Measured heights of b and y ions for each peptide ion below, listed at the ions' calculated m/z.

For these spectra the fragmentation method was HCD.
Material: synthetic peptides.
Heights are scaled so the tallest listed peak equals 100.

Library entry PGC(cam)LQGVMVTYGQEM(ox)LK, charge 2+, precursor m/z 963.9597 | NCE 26
147.113	7	y1
260.197	7	y2
315.112	48	b3
407.232	17	y3
428.196	39	b4
536.275	18	y4
556.255	70	b5
613.276	24	b6
712.345	90	b7
721.355	43	y6
843.385	51	b8
884.418	32	y7
942.454	74	b9
985.466	98	y8
1043.501	20	b10
1084.534	58	y9
1206.565	7	b11
1215.575	100	y10
1314.643	17	y11
1371.665	81	y12
1499.723	36	y13
1612.807	7	y14

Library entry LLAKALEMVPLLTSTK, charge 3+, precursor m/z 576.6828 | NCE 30
147.113	2	y1
227.175	5	b2
248.160	1	y2
298.213	1	b3
335.193	3	y3
370.239	3	b7++
380.234	62	y7++
426.307	1	b4
429.768	2	y8++
435.760	3	b8++
436.240	10	y4
485.294	1	b9++
497.345	2	b5
549.324	19	y5
610.429	3	b6
662.408	12	y6
697.428	1	b13++
715.918	1	y13++
739.471	25	b7
751.437	4	y14++
759.461	100	y7
807.979	1	y15++
858.529	3	y8
870.512	46	b8
969.580	13	b9
989.570	2	y9
1118.613	1	y10

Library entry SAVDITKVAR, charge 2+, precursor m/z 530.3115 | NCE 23
159.076	26	b2
175.119	9	y1
246.156	10	y2
258.145	21	b3
345.224	10	y3
373.172	35	b4
401.743	40	y7++
451.277	100	y8++
473.319	18	y4
486.256	13	b5
486.795	16	y9++
574.367	58	y5
587.304	10	b6
687.451	31	y6
802.478	84	y7
814.467	12	b8
901.547	27	y8

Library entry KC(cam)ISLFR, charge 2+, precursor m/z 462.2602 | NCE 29
175.119	19	y1
289.133	10	b2
322.187	4	y2
398.213	2	y6++
402.217	2	b3
435.271	5	y3
489.249	1	b4
522.303	34	y4
602.333	1	b5
635.388	61	y5
749.401	1	b6
795.418	100	y6

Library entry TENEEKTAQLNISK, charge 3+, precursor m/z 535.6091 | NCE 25
147.113	2	y1
231.098	31	b2
234.145	5	y2
287.682	1	y5++
345.140	2	b3
347.229	2	y3
351.711	1	y6++
366.164	1	b6++
387.229	1	y7++
416.688	1	b7++
437.753	1	y8++
452.206	1	b8++
461.272	4	y4
474.183	1	b4
501.801	2	y9++
516.236	1	b9++
566.322	8	y10++
572.778	1	b10++
574.356	6	y5
603.226	1	b5
629.799	1	b11++
630.843	8	y11++
686.341	1	b12++
687.865	100	y12++
702.414	6	y6
729.857	1	b13++
731.321	1	b6
752.386	11	y13++
773.452	3	y7
832.368	1	b7
874.499	4	y8
903.405	1	b8
1002.594	1	y9
1031.464	1	b9
1131.637	1	y10

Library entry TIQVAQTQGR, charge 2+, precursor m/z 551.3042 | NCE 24
175.119	5	y1
215.139	40	b2
232.140	10	y2
343.198	52	b3
360.199	10	y3
442.266	16	b4
444.238	100	y8++
461.247	21	y4
500.780	6	y9++
660.342	60	y6
759.411	49	y7
887.469	60	y8

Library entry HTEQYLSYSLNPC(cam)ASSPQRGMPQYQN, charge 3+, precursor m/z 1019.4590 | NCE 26
133.061	5	y1
239.114	9	b2
261.119	18	y2
424.183	23	y3
496.215	8	b4
555.249	6	b9++
609.788	9	y10++
649.294	100	y5
659.278	17	b5
668.812	5	b11++
772.362	27	b6
780.334	4	y6
797.354	5	b13++
859.394	11	b7
860.880	22	y15++
993.457	5	y8
1022.458	18	b8
1109.490	16	b9
1110.511	10	b19++
1139.021	9	b20++
1204.542	95	b21++
1218.568	23	y10
1222.574	11	b10
1305.600	10	y11
1317.097	20	b23++
1336.617	46	b11
1392.632	9	y12
1398.629	19	b24++
1463.670	7	y13
1720.753	9	y15